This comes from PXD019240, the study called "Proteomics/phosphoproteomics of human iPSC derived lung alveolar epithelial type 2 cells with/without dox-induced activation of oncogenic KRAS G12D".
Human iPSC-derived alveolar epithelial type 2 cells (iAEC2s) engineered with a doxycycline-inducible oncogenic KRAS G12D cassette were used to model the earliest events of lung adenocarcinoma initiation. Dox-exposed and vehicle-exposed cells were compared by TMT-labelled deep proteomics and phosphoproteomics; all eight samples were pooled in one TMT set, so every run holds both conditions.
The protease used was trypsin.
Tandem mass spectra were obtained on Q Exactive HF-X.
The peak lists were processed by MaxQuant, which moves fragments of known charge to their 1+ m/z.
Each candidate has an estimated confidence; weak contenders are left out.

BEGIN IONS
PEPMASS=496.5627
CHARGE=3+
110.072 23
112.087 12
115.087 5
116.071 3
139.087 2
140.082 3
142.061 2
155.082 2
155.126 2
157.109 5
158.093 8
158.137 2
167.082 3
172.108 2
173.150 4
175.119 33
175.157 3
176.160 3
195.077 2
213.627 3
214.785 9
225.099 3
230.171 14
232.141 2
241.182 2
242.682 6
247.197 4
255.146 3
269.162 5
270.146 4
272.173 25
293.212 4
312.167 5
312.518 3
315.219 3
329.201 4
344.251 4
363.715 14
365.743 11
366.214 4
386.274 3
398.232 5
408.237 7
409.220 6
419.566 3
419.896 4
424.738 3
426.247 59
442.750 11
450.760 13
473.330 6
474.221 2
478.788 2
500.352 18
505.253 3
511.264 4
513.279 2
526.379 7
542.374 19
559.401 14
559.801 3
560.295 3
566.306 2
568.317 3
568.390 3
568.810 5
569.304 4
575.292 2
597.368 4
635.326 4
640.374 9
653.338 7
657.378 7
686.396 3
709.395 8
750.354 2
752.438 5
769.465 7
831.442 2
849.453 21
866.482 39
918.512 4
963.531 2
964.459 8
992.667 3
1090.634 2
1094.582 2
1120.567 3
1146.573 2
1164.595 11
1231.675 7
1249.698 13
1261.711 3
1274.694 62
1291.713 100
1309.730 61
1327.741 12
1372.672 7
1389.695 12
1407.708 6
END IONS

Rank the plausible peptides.
[TMT6plex]-RRDS[Phospho]AS[Phospho]PPGR
P(correct): 0.99

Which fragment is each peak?
y4 = 426.247; y1 = 175.119; b2 = 542.374; b4-H3PO4++ = 363.715; cleaved tag = 230.171; Imm-R-NH3 = 112.087; b3-NH3 = 640.374; y1-NH3 = 158.093; b6-H3PO4 = 964.459; y4-H2O = 408.237; y4-NH3 = 409.220; y1-H2O = 157.109; y3-NH3 = 312.167; b3++ = 329.201; b1 = 386.274; y4++ = 213.627; y2 = 232.141; y6-H3PO4 = 566.306